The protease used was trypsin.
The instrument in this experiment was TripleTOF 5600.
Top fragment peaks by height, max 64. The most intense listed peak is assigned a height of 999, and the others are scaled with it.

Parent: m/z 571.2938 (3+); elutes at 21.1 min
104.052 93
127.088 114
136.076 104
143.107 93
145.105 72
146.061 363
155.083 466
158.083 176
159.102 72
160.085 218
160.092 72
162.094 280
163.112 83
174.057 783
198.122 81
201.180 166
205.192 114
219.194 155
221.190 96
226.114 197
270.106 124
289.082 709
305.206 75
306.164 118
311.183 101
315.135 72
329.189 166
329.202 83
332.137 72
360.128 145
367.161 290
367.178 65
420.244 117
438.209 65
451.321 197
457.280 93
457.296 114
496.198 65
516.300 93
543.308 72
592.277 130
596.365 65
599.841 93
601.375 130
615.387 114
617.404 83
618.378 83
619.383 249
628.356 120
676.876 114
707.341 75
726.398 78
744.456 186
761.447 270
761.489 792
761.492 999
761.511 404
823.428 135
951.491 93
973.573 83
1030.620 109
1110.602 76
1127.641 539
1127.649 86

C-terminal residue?
Lysine, i.e. K.

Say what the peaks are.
{"immonium M": 104.052, "a(1)": 146.061, "b(1)": 174.057, "GPD internal": 270.106, "b(2)": 289.082, "PGR internal": 311.183, "b(3)": 360.128, "PGPD internal": 367.161, "y(1)": 451.321, "y(9)^2": 599.841, "y(10)^2": 628.356, "y(11)^2": 676.876, "y(4)-NH3": 744.456, "y(4)": 761.492, "y(6)": 973.573, "y(8)-NH3": 1110.602, "y(8)": 1127.649}

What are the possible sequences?
(ac)-MDAPGAPGPDPGRK(itraq8)
Confidence: 0.99

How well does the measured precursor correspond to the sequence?
Computed m/z 571.2961, giving -4.1 ppm error.

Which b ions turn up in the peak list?
b1, b2 and b3.